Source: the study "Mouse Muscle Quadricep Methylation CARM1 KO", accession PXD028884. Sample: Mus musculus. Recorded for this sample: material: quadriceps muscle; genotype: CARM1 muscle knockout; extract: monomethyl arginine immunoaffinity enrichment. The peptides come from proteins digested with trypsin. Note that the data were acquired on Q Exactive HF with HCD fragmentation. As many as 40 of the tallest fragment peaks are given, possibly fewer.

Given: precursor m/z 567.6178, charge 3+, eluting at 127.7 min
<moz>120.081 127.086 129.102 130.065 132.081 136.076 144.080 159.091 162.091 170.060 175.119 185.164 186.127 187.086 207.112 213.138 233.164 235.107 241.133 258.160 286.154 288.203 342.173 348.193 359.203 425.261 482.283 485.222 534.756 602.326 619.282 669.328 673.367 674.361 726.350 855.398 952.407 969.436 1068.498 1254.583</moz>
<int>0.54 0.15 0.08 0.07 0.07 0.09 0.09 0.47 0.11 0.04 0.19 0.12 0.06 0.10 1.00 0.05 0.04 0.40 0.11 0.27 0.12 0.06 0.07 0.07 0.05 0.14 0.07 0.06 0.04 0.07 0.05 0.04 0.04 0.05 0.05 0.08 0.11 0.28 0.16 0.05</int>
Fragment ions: imm(F) = 120.081 | imm(W) = 159.091 | y1 = 175.119 | a2 = 207.112 | b2 = 235.107 | int. VW-CO = 258.160 | int. VW = 286.154 | y2 = 288.203 | b3 = 348.193 | y3 = 425.261 | y7++ = 485.222 | y8++ = 534.756 | y9-NH3++ = 619.282 | y5 = 726.350 | y6 = 855.398 | y7-NH3 = 952.407 | y7 = 969.436 | y8 = 1068.498 | y9 = 1254.583
Candidate: SFLVWVNEE[Carbamidomethyl]DHLR, 20%; SFLVWVNEED[Carbamidomethyl]HLR, 20%; SFLVWVNEEDH[Carbamidomethyl]LR, 20%; SFLVWVNE[Carbamidomethyl]EDHLR, 15%
The peaks do not settle the modification site.
Observed mass: 1699.832 Da